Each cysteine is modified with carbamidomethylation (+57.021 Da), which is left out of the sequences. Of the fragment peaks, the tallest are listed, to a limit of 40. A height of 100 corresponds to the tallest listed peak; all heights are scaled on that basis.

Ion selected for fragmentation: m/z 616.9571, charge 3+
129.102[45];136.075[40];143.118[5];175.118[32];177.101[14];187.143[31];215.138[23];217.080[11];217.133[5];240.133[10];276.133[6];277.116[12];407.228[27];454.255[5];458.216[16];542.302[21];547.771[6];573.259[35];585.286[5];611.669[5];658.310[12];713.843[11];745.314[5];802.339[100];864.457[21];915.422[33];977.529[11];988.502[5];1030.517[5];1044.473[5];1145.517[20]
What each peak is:
ion	m/z
y(1) +R	175.118
y(4) +AHA	454.255
y(5) +M	585.286
y(6) +C	745.314
y(7) +G	802.339
y(8) +I	915.422
y(8)^2+	458.216
y(9) +E	1044.473
y(10) +T	1145.517
y(10)^2+	573.259
y(12)^2+ +GI	658.310
b(3) +AGF	276.133
int IT-28	187.143
int IT	215.138
int FE	277.116
Top hit: AGFEQGITEIGCMAHAR with an M+1 precursor
Match probability: 90%
Formula: C77H122N24O25S2; Monoisotopic mass: 1846.8454 Da; Precursor neutral mass: 1847.849 Da (M+1 peak)

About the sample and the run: The sample was sourced from Pseudomonas putida KT2440. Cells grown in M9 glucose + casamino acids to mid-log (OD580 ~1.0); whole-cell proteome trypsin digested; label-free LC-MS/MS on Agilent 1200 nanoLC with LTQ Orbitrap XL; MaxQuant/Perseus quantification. The sample: strain: PaW85 (KT2440 isogenic); material: whole cells; genotype: wild type; medium: M9 glucose + casamino acids; time: mid-log phase. Enzymatic digestion was performed using trypsin. MS instrument: LTQ Orbitrap XL.